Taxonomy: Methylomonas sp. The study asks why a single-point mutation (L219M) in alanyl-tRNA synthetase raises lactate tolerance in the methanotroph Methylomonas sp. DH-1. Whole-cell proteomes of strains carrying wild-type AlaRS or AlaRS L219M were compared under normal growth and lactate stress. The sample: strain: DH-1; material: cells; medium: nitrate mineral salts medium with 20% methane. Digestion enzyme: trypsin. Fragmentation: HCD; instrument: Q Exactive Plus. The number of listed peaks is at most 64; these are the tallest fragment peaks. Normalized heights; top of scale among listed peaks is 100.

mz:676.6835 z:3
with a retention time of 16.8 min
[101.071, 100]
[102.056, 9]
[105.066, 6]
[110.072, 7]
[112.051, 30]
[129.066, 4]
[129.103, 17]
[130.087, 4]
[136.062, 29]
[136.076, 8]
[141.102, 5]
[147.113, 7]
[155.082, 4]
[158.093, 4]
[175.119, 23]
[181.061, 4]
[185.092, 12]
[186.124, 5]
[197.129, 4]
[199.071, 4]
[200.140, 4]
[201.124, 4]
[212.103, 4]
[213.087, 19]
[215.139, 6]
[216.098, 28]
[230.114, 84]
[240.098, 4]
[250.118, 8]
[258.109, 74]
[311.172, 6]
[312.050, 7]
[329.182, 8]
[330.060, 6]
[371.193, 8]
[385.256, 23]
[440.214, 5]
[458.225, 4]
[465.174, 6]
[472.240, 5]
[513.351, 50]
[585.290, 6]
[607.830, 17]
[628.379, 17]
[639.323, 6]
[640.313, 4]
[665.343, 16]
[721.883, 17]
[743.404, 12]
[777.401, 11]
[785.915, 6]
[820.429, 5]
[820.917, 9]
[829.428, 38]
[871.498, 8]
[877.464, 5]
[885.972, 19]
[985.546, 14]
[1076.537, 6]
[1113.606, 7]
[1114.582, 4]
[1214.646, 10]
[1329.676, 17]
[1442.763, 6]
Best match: [+57.0215]-AEISQIDTQNKDDKPLR (favoured, 80%); AE[+57.0215]ISQIDTQNKDDKPLR (outside chance, 5%)
Interpreted peaks for the leading candidate: 175.119: y1; 385.256: y3; 513.351: y4; 628.379: y5; 743.404: y6; 871.498: y7; 985.546: y8; 1113.606: y9; 1214.646: y10; 607.830: y10²⁺; 1329.676: y11; 665.343: y11²⁺; 1442.763: y12; 721.883: y12²⁺; 785.915: y13²⁺; 829.428: y14²⁺; 885.972: y15²⁺; 129.066: b1; 258.109: b2; 371.193: b3; 458.225: b4; 158.093: y1-NH3; 777.401: y13-NH3²⁺; 820.429: y14-H2O²⁺; 820.917: y14-NH3²⁺; 877.464: y15-NH3²⁺; 240.098: b2-H2O; 440.214: b4-H2O; 101.071: a1; 230.114: a2; 201.124: IS internal; 216.098: SQ internal; 311.172: ISQ-H2O internal; 329.182: ISQ internal; 102.056: E immonium